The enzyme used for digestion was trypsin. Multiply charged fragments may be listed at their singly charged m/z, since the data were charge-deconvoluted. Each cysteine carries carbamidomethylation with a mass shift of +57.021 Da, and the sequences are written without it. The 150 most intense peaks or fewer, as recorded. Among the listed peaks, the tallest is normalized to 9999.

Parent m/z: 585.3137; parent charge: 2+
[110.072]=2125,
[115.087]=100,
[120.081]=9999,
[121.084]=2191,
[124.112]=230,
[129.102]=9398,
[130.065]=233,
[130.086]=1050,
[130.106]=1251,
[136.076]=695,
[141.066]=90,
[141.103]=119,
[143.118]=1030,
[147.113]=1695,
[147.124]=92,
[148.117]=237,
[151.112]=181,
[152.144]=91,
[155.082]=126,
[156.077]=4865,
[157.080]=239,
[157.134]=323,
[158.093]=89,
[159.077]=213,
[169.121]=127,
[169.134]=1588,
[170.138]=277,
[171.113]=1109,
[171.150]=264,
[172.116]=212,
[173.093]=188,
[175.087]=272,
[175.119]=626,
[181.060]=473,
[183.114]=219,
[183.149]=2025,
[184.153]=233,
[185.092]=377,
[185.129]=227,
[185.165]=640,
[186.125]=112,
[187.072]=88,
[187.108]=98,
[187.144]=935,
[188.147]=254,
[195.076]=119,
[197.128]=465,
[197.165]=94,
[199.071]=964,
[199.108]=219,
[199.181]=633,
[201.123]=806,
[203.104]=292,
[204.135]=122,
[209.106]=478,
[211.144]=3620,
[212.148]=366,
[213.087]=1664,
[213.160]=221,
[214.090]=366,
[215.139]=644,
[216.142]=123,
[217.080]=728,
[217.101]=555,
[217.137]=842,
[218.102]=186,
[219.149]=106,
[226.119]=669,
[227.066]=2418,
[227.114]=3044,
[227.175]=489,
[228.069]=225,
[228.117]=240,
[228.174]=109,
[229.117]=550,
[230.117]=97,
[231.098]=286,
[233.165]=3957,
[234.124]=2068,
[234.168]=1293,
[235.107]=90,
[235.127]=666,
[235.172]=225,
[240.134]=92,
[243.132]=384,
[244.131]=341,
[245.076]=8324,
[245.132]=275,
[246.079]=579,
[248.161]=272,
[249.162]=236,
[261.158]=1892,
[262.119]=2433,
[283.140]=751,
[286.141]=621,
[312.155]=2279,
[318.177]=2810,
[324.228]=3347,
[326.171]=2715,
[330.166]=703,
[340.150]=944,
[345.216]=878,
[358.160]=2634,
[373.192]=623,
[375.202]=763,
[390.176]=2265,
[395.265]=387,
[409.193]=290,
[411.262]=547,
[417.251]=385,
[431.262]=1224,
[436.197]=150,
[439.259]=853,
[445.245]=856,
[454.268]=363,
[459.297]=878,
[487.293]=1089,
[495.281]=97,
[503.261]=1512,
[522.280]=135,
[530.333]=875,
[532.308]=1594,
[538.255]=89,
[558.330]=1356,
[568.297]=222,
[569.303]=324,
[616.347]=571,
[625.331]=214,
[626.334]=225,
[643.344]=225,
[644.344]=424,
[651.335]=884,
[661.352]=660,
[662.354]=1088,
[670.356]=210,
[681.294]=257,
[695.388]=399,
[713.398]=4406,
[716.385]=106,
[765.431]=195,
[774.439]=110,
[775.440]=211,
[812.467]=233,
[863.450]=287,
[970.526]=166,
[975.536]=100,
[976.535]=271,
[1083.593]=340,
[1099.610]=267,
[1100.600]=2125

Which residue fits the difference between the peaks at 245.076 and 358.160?
The residue matching the gap of 113.084 is leucine or isoleucine (L/I), residue mass 113.084.

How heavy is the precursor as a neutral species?
By the relation M = (m/z − 1.00728) × 2, M is 1168.613 Da.

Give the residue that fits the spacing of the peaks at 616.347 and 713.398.
Gap 97.051: proline (P), residue mass 97.053.

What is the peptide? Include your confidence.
{"EDIVPLLYAH": 0.99}

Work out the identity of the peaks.
156.077: y1+ +H, 227.114: y2+ +A, 390.176: y3+ +Y, 503.261: y4+ +L, 616.347: y5+ +L, 713.398: y6+ +P, 812.467: y7+ +V, 245.076: b2+ +ED, 358.160: b3+ +I, 227.066: b2-H2O+, 340.150: b3-H2O+, 217.080: a2+, 330.166: a3+, 324.228: PLL internal, 487.293: PLLY internal, 558.330: PLLYA internal, 110.072: imm(H), 136.076: imm(Y), 157.080: y1+ iso1, 228.069: b2-H2O+ iso1, 228.117: y2+ iso1, 246.079: b2+ iso1

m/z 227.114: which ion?
m/z 227.114, ion y2+, the last 2 residues (AH), charge 1+.

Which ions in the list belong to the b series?
b2 and b3.

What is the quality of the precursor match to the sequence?
The calculated value is m/z 585.3137, and the resulting error is 0.0 ppm.